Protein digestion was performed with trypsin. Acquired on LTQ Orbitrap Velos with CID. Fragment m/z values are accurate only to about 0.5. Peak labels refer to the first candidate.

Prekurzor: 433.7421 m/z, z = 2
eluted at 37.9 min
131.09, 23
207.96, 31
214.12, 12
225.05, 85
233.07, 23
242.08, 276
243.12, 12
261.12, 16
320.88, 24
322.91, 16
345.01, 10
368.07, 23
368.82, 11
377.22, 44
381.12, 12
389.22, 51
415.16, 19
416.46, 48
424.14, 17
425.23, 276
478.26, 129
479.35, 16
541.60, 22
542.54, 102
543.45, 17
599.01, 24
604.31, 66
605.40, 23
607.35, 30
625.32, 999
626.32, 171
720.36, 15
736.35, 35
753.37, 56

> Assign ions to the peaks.
y5 625.32 | b2 242.08 | y5 iso1 626.32 | y4 478.26 | b2-NH3 225.05 | y6 753.37 | b3 389.22 | y6++ 377.22 | y6-NH3 736.35 | y5-H2O 607.35 | y4 iso1 479.35 | b6 720.36 | a2 214.12

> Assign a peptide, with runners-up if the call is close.
  LQFPAYK	firm, 99%

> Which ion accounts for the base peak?
At m/z 625.32: y5, corresponding to the last 5 residues (FPAYK), charge 1+.

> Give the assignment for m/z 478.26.
What appears at m/z 478.26 is y4, namely the last 4 residues (PAYK), charge 1+.